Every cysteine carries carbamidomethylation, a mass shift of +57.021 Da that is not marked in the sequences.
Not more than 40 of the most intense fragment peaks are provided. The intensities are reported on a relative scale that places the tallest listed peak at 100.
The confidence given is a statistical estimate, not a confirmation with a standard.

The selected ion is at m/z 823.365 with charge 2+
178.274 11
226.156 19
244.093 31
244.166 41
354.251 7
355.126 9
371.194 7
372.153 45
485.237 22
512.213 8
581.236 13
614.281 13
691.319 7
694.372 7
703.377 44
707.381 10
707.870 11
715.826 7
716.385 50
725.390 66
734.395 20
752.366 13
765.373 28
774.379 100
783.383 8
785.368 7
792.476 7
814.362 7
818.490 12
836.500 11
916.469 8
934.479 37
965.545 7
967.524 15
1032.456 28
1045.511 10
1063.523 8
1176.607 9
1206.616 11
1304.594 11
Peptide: DQQLEPKKS[+79.9663]TS[+79.9663]PK - likely; alternatively DQQLEPKKST[+79.9663]S[+79.9663]PK - long shot
Positional isomers that this scan does not fully resolve.
Observed mass: 1644.715 Da
Annotated peaks under the best match: 774.379 -> parent-H3PO4++; 372.153 -> b3; 244.166 -> y2; 934.479 -> y8-H3PO4; 244.093 -> b2; 1032.456 -> y8; 485.237 -> b4; 226.156 -> y2-H2O; 967.524 -> b8; 614.281 -> b5; 1304.594 -> b11-H3PO4; 1176.607 -> y10-H3PO4; 355.126 -> b3-NH3; 512.213 -> y4; 1063.523 -> y9-H3PO4; 814.362 -> parent-H2O++; 354.251 -> int(PKK); 371.194 -> int(QLE)

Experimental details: Species listed for the study: Saccharomyces cerevisiae and Homo sapiens. The instrument in this experiment was Orbitrap Fusion Lumos.